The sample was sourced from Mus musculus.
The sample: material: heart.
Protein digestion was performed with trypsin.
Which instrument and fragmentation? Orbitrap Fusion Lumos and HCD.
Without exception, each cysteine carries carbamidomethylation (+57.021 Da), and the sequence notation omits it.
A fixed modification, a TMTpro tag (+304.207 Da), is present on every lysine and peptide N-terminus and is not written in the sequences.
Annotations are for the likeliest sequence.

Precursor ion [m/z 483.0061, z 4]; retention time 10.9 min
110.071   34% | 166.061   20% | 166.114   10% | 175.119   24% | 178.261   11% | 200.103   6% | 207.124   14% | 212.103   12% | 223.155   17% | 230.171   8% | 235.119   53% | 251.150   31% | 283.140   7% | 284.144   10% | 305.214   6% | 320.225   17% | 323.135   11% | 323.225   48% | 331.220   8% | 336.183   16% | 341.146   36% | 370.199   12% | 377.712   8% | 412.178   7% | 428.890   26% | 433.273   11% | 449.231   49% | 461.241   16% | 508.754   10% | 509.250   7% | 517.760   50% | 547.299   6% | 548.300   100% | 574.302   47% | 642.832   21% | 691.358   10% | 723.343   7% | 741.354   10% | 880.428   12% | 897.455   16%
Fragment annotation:
mz,ion
175.119,y1
331.220,y2
166.114,y2++
336.183,y5++
897.455,y7
449.231,y7++
517.760,y8++
574.302,y9++
642.832,y10++
428.890,y10+++
691.358,y11++
461.241,y11+++
433.273,b1
548.300,b2
880.428,y7-NH3
508.754,y8-H2O++
509.250,y8-NH3++
207.124,internal PH-CO
212.103,internal NP
223.155,internal HL-CO
235.119,internal PH
251.150,internal HL
323.135,internal PEN-H2O
341.146,internal PEN
723.343,internal PENPER
110.071,H immonium
305.214,cleaved tag
Ranking: {"QDPHLHPENPERR": "99%"}
Modifications: only the fixed ones
Formula: C76[13C]7H130N26[15N]2O25
Error: +0.8 ppm
Bond coverage: 9 of 12
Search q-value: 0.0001
Source protein: Large ribosomal subunit protein bL28m (Mrpl28, Q9D1B9)
Organism: Mus musculus
Neutral mass: 1927.995 Da
Order not fixed by the main ion series: P7-E8, N9-E11